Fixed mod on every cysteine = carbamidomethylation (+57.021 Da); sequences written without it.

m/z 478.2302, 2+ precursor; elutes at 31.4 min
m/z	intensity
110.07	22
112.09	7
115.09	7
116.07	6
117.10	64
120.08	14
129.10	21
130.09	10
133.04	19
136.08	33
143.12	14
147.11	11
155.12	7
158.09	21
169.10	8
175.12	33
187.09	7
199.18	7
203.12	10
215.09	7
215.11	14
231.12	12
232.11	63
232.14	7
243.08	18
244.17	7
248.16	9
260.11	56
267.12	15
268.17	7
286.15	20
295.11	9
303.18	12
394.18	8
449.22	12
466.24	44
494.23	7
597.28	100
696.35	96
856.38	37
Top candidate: VCVMYAGR
Estimated confidence: 99%
Close rivals: none found
Modified residues: only the fixed ones | Molecular formula: C40H66N12O11S2 | Calculated monoisotopic mass: 954.4415 Da | Bond coverage: 7 of 7 | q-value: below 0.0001 | Precursor neutral mass: 954.446 Da | Order not shown by the fragments: none
Peak identities: 112.09 immonium R-NH3; 133.04 immonium C(cam); 136.08 immonium Y; 158.09 y1-NH3; 175.12 y1; 203.12 int. VM-CO; 215.11 y2-NH3; 231.12 int. VM; 232.11 a2; 232.14 y2; 260.11 b2; 267.12 int. MY-CO; 286.15 y3-NH3; 295.11 int. MY; 303.18 y3; 394.18 int. VMY; 449.22 y4-NH3; 466.24 y4; 597.28 y5; 696.35 y6; 856.38 y7

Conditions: Conditions of this sample: material: cell pellet. The peptides result from digestion with trypsin. Recorded on Q Exactive.